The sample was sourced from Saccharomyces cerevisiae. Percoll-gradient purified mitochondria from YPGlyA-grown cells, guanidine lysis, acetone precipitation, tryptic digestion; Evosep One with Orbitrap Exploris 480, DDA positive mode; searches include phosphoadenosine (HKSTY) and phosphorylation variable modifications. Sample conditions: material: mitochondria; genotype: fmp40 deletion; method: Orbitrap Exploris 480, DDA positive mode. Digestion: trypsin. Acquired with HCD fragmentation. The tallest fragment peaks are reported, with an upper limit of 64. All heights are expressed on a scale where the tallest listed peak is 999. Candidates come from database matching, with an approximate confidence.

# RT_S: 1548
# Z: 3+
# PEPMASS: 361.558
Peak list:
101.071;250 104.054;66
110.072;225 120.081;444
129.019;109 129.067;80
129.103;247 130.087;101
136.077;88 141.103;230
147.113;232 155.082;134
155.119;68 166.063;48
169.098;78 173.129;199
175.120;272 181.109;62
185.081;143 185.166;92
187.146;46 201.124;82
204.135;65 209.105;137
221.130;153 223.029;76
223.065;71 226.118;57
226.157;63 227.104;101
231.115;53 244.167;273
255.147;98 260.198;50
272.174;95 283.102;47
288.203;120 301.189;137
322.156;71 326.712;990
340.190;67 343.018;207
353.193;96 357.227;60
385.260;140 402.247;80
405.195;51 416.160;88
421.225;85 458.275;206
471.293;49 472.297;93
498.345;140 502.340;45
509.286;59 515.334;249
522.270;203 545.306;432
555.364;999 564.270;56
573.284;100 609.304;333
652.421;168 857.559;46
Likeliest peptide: GAPELLLNKK
Confidence in the match: highly likely, 90%
Alternatives: nothing close
Chemical formula: C49H87N13O14
Calculated monoisotopic mass: 1081.6495 Da
Explained intensity: 11%
Protein match: Uncharacterized protein YDL183C (YDL183C, P48569)
Protein's organism: Saccharomyces cerevisiae
Observed mass: 1081.652 Da
Residues the ladder does not order: G1-A2, E4-L6, L7-K9
Matched peaks: y1 147.113 | y4 502.340 | y7 857.559 | b2 129.067 | b3 226.118 | y1-H2O 129.103 | y1-NH3 130.087 | a2 101.071